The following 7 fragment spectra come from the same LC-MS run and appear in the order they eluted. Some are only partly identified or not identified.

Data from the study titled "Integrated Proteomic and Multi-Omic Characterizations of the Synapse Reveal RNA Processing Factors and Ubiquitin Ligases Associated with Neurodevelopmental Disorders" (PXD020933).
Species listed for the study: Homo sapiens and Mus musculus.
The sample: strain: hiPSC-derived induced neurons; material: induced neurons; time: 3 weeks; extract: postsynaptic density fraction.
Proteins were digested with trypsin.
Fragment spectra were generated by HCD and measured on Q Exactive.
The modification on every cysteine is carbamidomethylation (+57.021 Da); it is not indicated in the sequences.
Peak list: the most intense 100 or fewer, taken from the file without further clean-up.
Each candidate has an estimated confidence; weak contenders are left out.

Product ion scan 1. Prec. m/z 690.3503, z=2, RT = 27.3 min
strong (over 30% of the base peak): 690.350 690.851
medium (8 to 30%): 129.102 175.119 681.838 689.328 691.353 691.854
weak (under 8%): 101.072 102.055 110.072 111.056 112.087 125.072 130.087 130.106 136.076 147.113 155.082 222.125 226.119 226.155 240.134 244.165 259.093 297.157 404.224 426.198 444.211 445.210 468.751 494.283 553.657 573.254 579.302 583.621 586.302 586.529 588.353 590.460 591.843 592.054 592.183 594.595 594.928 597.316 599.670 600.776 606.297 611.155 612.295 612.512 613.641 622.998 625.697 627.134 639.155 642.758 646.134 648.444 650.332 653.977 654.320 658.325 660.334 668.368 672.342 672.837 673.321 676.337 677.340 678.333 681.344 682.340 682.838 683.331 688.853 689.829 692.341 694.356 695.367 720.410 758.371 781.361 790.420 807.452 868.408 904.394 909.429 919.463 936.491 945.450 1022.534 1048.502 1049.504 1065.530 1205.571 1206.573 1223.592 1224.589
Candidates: {"[Formyl]-SAKEEIAEYRR": 0.80, "S[Formyl]AKEEIAEYRR": 0.05}
Explained peaks (top candidate): y1 (175.119); y3 (494.283); y5 (694.356); y6 (807.452); y6^2 (404.224); y7 (936.491); y7^2 (468.751); y8 (1065.530); y9^2 (597.316); b4 (444.211); b5 (573.254); b10 (1205.571); y4-NH3 (606.297); y5-NH3 (677.340); y6-NH3 (790.420); y7-NH3 (919.463); y8-NH3 (1048.502); b3-H2O (297.157); b4-H2O (426.198); b8-H2O (868.408); prec-H2O^2 (681.344); prec-NH3^2 (681.838); prec^2 (690.350); imm(E) (102.055); imm(R-NH3) (112.087); imm(Y) (136.076); b4+i (445.210); prec-NH3^2+i (682.340); prec-NH3^2+2i (682.838); prec^2+i (690.851); prec^2+2i (691.353); prec^2+3i (691.854); y8-NH3+i (1049.504); b10+i (1206.573)

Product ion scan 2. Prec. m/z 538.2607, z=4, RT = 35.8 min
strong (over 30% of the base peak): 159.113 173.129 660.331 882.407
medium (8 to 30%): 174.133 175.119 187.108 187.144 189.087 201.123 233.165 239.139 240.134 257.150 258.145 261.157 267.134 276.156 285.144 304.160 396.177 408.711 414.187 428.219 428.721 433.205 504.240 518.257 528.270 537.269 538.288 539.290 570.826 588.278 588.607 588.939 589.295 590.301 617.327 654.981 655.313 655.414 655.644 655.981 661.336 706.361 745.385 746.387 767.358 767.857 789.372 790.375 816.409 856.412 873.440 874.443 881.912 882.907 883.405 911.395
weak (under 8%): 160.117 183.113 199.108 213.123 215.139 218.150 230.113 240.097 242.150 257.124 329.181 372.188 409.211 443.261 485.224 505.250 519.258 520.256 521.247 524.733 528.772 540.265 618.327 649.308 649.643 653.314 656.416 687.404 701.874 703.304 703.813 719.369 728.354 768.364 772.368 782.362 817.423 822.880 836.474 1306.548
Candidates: {"SVTVTQ[Deamidated]KVEEHEETFEEK": 0.60, "SVTVTQKVEEHEETFEEK selected as M+1": 0.35}
Explained peaks (top candidate): y2 (276.156); y5 (653.314); y6 (782.362); y7 (911.395); y8^2 (524.733); y10 (1306.548); y11^2 (703.304); y12^2 (767.358); y14^2 (882.407); y14^3 (588.607); y16^3 (655.313); b2 (187.108); b6 (617.327); y2-H2O (258.145); y13-H2O^2 (822.880); a2 (159.113); a2+i (160.117); y14^3+i (588.939); b6+i (618.327); y16^3+i (655.644); y16^3+2i (655.981); y12^2+i (767.857); y12^2+2i (768.364); y14^2+i (882.907); y14^2+2i (883.405)

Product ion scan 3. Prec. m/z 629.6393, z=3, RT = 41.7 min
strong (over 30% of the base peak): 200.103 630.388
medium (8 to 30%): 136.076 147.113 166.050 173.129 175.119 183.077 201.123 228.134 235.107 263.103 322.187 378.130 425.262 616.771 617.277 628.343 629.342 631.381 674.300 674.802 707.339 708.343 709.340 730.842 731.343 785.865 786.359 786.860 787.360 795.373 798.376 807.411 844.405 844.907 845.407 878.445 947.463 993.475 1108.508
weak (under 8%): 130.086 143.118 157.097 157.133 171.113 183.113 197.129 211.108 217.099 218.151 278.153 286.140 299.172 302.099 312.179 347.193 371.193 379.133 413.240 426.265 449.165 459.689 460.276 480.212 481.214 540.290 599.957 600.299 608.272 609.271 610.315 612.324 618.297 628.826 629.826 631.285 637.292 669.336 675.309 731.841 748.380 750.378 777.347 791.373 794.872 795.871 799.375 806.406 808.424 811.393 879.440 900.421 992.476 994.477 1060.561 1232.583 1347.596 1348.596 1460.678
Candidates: {"AQVQLDSD[Dehydrated]HLEEDIHR": 0.50, "AQVQLD[Dehydrated]SDHLEEDIHR": 0.20, "AQVQLDS[Dehydrated]DHLEEDIHR": 0.15}
Explained peaks (top candidate): y1 (175.119); y2 (312.179); y3 (425.262); y4 (540.290); y5 (669.336); y6 (798.376); y12 (1460.678); y12^2 (730.842); y13^2 (794.872); y14^2 (844.405); b2 (200.103); b3 (299.172); y10-NH3^2 (608.272); y13-H2O^2 (785.865); y13-NH3^2 (786.359); b2-NH3 (183.077); b9-NH3^2 (480.212); y3+i (426.265); y12^2+i (731.343); y12^2+2i (731.841); y13-NH3^2+i (786.860); y13-NH3^2+2i (787.360); y13^2+i (795.373); y13^2+2i (795.871); y6+i (799.375); y14^2+i (844.907); y14^2+2i (845.407)

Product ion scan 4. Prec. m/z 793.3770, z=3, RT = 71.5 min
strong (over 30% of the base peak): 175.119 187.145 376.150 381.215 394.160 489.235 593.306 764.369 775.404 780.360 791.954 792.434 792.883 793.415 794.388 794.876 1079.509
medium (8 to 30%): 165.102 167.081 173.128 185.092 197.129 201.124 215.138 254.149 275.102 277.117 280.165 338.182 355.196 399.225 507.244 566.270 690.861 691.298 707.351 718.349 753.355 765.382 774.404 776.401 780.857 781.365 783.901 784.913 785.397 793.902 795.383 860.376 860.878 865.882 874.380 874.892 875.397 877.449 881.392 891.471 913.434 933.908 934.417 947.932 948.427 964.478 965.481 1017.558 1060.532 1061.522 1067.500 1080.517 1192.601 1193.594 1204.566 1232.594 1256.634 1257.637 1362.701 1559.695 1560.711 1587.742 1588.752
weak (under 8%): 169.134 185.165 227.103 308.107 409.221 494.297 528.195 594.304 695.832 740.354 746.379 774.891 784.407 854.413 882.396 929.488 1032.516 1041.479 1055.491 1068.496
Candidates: {"[Delta:H(2)C(2)]-ASLTLFCPEEGDWKNSNLDR": 0.85}
Share of listed intensity explained: 19%
Explained peaks: y1 (175.119); y6 (718.349); y8 (1032.516); y10 (1204.566); y13 (1559.695); y13^2 (780.360); y14^2 (860.376); y15^2 (933.908); b2 (185.092); b4 (399.225); b2-H2O (167.081); b3-H2O (280.165); b4-H2O (381.215); b5-H2O (494.297); int(PEEGD) (528.195); y13^2+i (780.857); y13^2+2i (781.365); y14^2+i (860.878); y15^2+i (934.417); y13+i (1560.711)

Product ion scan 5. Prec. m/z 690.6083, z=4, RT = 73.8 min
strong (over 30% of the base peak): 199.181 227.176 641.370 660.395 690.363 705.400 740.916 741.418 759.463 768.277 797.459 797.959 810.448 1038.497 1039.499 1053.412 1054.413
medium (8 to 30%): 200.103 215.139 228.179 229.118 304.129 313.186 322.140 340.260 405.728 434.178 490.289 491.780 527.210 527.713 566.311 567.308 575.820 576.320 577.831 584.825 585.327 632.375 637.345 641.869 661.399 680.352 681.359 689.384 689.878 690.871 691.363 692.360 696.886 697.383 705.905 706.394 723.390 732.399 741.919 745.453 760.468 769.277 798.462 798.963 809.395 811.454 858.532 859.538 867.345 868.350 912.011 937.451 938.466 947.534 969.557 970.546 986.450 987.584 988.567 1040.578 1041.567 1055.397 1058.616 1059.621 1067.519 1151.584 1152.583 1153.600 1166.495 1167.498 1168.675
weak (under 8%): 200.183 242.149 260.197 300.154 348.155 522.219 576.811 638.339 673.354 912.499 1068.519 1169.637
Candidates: {"[Acetyl]-SNHEEEVADLLAQIQASHITVERK": 0.30}
Explained peaks: y5 (632.375); y6 (745.453); y8 (969.557); y9 (1040.578); y10^2 (584.825); y11^2 (641.370); y12^2 (705.400); y13^2 (740.916); y14^2 (797.459); b6 (768.277); b7 (867.345); b7^2 (434.178); b9 (1053.412); b9^2 (527.210); b10 (1166.495); y10-H2O^2 (575.820); y10-NH3^2 (576.320); y12-NH3^2 (696.886); y13-NH3^2 (732.399); int(LL-CO) (199.181); int(AQ) (200.103); int(IT) (215.139); int(LL) (227.176); int(EV) (229.118); int(QI) (242.149); int(EVA) (300.154); int(LAQ) (313.186); int(LL-CO)+i (200.183); int(LL)+i (228.179); b9^2+i (527.713); y10^2+i (585.327); y11^2+i (641.869); y12-NH3^2+i (697.383); y12^2+i (705.905); y13^2+i (741.418); y13^2+2i (741.919); b6+i (769.277); y14^2+i (797.959); y14^2+2i (798.462); y14^2+3i (798.963); b7+i (868.350); b9+i (1054.413); b10+i (1167.498)

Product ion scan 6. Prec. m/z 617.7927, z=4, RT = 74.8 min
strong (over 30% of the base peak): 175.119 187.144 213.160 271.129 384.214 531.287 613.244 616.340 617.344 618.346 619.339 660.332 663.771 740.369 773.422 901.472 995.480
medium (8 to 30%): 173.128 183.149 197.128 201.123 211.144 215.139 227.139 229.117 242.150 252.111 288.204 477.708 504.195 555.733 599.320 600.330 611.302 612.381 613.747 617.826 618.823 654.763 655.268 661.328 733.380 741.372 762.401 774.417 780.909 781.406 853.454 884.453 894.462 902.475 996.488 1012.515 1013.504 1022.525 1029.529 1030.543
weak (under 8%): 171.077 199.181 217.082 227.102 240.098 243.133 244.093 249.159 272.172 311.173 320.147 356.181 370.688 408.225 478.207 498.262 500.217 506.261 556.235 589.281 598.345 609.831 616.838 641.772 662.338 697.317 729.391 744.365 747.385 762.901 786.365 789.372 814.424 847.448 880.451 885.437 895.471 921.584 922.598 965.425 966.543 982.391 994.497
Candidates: {"HNHDLS[Formyl]SYQDTIQQLENELR": 0.40, "HNHDLSS[Formyl]YQDTIQQLENELR": 0.40}
Explained peaks (top candidate): y1 (175.119); y2 (288.204); y4 (531.287); y5 (660.332); y6 (773.422); y7 (901.472); y8 (1029.529); b2 (252.111); b4 (504.195); b8 (982.391); b9^2 (555.733); b10^2 (613.244); b11^2 (663.771); y7-NH3 (884.453); y8-NH3 (1012.515); y8-H2O^2 (506.261); b11-H2O^2 (654.763); b9^2+i (556.235); b10^2+i (613.747); b11-H2O^2+i (655.268); y7+i (902.475)

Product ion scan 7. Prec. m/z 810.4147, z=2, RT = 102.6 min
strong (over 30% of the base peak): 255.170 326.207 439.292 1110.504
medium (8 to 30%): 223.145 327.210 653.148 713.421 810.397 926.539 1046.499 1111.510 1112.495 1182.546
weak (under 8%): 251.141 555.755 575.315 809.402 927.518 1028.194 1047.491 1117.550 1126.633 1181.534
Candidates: {"[Formyl]-ILALAPTFEM[Oxidation]NPMK": 0.25, "[Formyl]-ILALAPTFEMNPM[Oxidation]K": 0.15}
Explained peaks (top candidate): y9 (1110.504); y9^2 (555.755); y10 (1181.534); b2 (255.170); b3 (326.207); b4 (439.292); y9-CH4SO (1046.499); b3+i (327.210); y9+i (1111.510); y10+i (1182.546)